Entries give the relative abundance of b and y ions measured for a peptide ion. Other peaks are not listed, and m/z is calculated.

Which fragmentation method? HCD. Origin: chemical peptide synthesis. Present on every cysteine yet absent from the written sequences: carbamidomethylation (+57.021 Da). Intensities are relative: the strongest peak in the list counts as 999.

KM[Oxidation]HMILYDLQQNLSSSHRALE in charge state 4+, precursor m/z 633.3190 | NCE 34
148.060 999 y1
261.145 138 y2
272.622 278 b4^2
276.138 33 b2
313.174 71 y5^2
329.164 724 b5^2
332.182 21 y3
356.690 86 y6^2
385.706 832 b6^2
400.206 121 y7^2
413.197 478 b3
430.551 23 b10^3
443.723 200 y8^2
457.232 19 y12^3
467.238 320 b7^2
473.237 32 b11^3
488.283 307 y4
494.927 32 y13^3
500.265 108 y9^2
511.251 110 b12^3
524.751 901 b8^2
533.269 24 y14^3
544.237 692 b4
557.286 194 y10^2
581.293 319 b9^2
587.624 24 y15^3
621.315 336 y11^2
625.342 332 y5
645.323 171 b10^2
657.321 755 b5
685.345 241 y12^2
709.352 89 b11^2
712.374 369 y6
741.887 331 y13^2
757.377 56 b19^3
766.373 89 b12^2
770.405 320 b6
799.400 976 y14^2
799.406 976 y7
880.932 345 y15^2
886.438 954 y8
937.474 122 y16^2
999.522 192 y9
1048.495 105 b8
1113.565 227 y10
1161.579 30 b9
1241.623 54 y11

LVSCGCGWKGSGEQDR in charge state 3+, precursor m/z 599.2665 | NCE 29
175.119 35 y1
213.160 109 b2
300.192 8 b3
418.204 12 y3
438.712 7 y8^2
560.263 15 y10^2
604.269 16 y5
640.278 22 y11^2
668.789 103 y12^2
691.301 17 y6
748.322 89 y7
748.804 77 y13^2
792.320 999 y14^2
841.854 122 y15^2
876.417 31 y8
1062.496 8 y9
1119.518 16 y10

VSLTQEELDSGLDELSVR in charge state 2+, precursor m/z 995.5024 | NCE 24
175.119 304 y1
361.219 543 y3
401.239 264 b4
474.303 129 y4
603.346 166 y5
658.341 209 b6
718.373 419 y6
787.383 306 b7
845.910 170 y15^2
888.479 471 y8
900.467 194 b8
902.452 158 y16^2
975.511 588 y9
1015.494 276 b9
1090.537 999 y10
1203.622 624 y11
1332.664 680 y12
1461.707 431 y13
1589.765 318 y14
1690.813 185 y15

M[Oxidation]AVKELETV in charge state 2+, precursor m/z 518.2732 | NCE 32
118.086 452 y1
219.080 333 b2
219.134 999 y2
288.147 7 b5^2
318.148 387 b3
344.689 26 b6^2
348.177 15 y3
409.210 88 b7^2
446.243 50 b4
459.734 108 b8^2
575.286 188 b5
688.370 236 b6
718.398 133 y6
817.412 556 b7
888.504 52 y8
918.460 133 b8

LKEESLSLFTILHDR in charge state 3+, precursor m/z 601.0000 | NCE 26
175.119 90 y1
214.106 41 y3^2
242.186 324 b2
270.648 63 y4^2
290.146 74 y2
327.190 75 y5^2
371.229 88 b3
377.714 129 y6^2
394.213 15 b7^2
427.205 322 y3
450.755 19 b8^2
451.248 144 y7^2
500.271 31 b4
507.790 31 y8^2
524.290 22 b9^2
540.289 420 y4
551.306 70 y9^2
574.814 57 b10^2
587.304 27 b5
607.848 50 y10^2
631.356 19 b11^2
651.364 135 y11^2
653.373 193 y5
687.898 5 b12^2
700.388 34 b6
715.886 181 y12^2
754.421 302 y6
756.427 45 b13^2
780.407 999 y13^2
787.420 83 b7
813.940 31 b14^2
844.454 56 y14^2
900.504 111 b8
901.489 194 y7
1014.573 38 y8
1047.572 40 b9
1101.605 47 y9
1148.620 51 b10
1214.689 5 y10
1261.704 18 b11
1301.721 10 y11
1374.788 5 b12

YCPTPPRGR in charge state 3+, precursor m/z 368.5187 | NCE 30
175.119 111 y1
232.140 32 y2
243.151 10 y4^2
291.677 989 y5^2
324.101 82 b2
342.201 184 y6^2
388.242 8 y3
390.727 999 y7^2
470.743 273 y8^2
485.294 79 y4
582.347 390 y5
683.395 78 y6

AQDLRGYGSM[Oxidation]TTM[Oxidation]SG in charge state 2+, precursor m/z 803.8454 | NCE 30
163.071 70 y2
200.103 222 b2
310.107 635 y3
315.130 257 b3
411.154 179 y4
512.202 96 y5
548.248 168 b10^2
584.315 289 b5
598.772 70 b11^2
641.337 91 b6
649.296 64 b12^2
722.813 45 b13^2
804.400 999 b7
861.421 205 b8
948.453 220 b9
1095.489 365 b10
1196.536 252 b11
1297.584 274 b12
1407.588 54 y13

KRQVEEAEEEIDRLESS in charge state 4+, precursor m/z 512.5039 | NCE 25
106.050 755 y1
193.082 357 y2
410.214 85 y7^2
421.230 91 b7^2
485.751 195 b8^2
538.269 261 b13^3
550.273 369 b9^2
575.964 218 b14^3
614.794 879 b10^2
618.978 999 b15^3
647.989 444 b16^3
706.337 385 y6
819.421 135 y7
863.442 70 b14^2

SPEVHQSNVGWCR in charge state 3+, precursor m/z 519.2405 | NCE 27
175.119 35 y1
185.092 105 b2
261.118 23 y3^2
289.629 22 y4^2
314.135 34 b3
335.150 99 y2
339.163 57 y5^2
339.664 83 b6^2
383.180 102 b7^2
440.201 191 b8^2
489.736 80 b9^2
518.246 30 b10^2
521.229 198 y3
550.262 31 b5
572.259 142 y9^2
578.250 999 y4
621.793 83 y10^2
677.319 348 y5
678.321 72 b6
686.315 300 y11^2
734.841 202 y12^2
765.353 22 b7
791.362 103 y6
878.394 101 y7
879.396 225 b8
1006.452 55 y8
1035.485 20 b10

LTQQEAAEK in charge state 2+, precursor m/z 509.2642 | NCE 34
147.113 411 y1
215.139 395 b2
276.155 261 y2
347.193 319 y3
402.198 203 y7^2
418.230 482 y4
452.722 187 y8^2
547.272 493 y5
675.331 999 y6
803.389 857 y7
904.437 683 y8

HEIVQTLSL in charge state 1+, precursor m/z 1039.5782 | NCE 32
219.134 45 y2
267.109 999 b2
380.193 969 b3
479.261 755 b4
561.324 36 y5
607.320 410 b5
708.367 332 b6
821.452 260 b7
908.484 155 b8